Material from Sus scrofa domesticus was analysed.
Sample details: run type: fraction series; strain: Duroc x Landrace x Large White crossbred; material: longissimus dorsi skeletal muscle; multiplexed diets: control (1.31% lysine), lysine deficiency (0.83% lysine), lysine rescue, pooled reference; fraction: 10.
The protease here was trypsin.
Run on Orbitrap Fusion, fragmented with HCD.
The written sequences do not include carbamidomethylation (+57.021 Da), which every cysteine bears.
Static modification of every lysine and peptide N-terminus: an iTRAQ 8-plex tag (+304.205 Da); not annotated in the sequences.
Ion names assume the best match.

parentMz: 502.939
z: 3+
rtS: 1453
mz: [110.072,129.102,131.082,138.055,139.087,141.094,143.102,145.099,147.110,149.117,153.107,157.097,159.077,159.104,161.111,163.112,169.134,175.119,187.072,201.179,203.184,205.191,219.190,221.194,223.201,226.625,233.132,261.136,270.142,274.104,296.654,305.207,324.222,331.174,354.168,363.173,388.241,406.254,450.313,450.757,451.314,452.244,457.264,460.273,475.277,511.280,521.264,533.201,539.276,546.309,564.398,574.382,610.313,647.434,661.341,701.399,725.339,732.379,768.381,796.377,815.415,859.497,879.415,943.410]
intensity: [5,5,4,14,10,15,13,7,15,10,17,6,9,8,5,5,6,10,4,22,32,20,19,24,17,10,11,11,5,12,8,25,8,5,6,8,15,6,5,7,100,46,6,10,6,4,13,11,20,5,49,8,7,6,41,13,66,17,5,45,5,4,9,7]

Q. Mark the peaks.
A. y(1) (451.314), y(2) (564.398), b(1) (452.244), b(2) (539.276), b(3) (610.313), b(4) (725.339), b(5) (796.377), b(6) (943.410), y(3)-CH4SO (647.434), b(2)-CH4SO (475.277), b(2)-H2O (521.264), b(4)-CH4SO (661.341), b(5)-CH4SO (732.379), b(6)-CH4SO (879.415), a(2) (511.280), a(5) (768.381), int SAD (274.104)

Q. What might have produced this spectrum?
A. M[+15.9949]SADAM[+15.9949]LK
Conf.: firm, 99%

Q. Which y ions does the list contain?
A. y1 and y2.

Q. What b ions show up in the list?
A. b1, b2, b3, b4, b5 and b6.

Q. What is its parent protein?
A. Troponin I, cardiac muscle (TNNI2, Q4JH15), residues 117 to 124; the same sequence is also encoded elsewhere (other genes: 5).

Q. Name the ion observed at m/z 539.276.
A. m/z 539.276 corresponds to b(2), i.e. the first 2 residues (MS), charge 1+.